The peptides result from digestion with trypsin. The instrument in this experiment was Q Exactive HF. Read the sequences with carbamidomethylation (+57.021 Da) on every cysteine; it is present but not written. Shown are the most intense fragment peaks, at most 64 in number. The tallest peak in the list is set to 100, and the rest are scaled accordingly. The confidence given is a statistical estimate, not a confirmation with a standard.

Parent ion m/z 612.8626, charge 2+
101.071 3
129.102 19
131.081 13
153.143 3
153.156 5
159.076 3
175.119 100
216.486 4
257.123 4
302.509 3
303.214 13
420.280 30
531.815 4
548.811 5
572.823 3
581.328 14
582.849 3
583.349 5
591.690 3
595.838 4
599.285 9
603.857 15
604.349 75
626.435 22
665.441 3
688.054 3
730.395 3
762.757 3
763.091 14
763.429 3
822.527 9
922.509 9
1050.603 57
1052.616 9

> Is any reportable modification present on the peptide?
No, none.

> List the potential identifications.
AGQEGRPILKR (fairly high, 95%)

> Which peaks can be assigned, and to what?
175.119: y1; 303.214: y2; 626.435: y5; 420.280: y7++; 257.123: b3; 599.285: b6; 922.509: b9; 1050.603: b10; 822.527: y7-NH3; 101.071: a2; 603.857: p-H2O++; 604.349: p-NH3++

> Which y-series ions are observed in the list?
y1, y2, y5 and y7.

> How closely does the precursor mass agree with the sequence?
theoretical_mz=612.8622; error=+0.6 ppm.

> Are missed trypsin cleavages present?
No cut occurred after K10, so the count is 1.

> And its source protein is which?
Sodium/potassium-transporting ATPase subunit alpha (A0A7M7IQN1), residues 456 to 466 (shared; other genes: 11).